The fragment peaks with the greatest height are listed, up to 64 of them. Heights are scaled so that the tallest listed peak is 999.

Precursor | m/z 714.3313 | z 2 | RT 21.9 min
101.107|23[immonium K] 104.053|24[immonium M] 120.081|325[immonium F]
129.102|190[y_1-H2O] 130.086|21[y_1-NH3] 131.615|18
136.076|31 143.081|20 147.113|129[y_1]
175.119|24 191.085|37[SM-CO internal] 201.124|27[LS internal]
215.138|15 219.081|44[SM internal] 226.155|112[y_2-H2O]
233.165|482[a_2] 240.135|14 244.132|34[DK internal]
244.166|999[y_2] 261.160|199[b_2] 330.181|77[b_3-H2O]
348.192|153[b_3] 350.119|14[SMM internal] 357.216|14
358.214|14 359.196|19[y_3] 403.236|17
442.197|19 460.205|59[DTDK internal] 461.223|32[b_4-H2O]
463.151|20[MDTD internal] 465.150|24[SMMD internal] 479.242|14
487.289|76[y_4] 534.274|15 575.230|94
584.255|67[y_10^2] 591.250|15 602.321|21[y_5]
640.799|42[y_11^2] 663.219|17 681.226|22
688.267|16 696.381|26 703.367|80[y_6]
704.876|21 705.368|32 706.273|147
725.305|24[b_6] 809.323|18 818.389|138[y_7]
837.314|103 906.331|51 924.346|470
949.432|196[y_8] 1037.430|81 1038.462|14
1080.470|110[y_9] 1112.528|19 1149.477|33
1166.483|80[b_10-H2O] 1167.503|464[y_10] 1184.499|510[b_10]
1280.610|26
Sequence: FLSMMDTDKDPK
Estimated probability: 0.99
Alternatives: none found
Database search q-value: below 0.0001; Source protein: O-phosphoseryl-tRNA(Sec) selenium transferase (spcS, Q6LZM9); Residues: 54-65; Neutral mass: 1426.648 Da

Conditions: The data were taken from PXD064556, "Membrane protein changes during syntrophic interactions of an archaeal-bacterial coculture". The study's record names Nitratidesulfovibrio vulgaris str. Hildenborough and Methanococcus maripaludis S2. The sample: treatment: monoculture; material: whole cells; medium: CCMA medium, anaerobic, 37 °C; time: stationary phase. Peptides were produced with trypsin as the protease. Measured on Orbitrap Exploris 480 (HCD).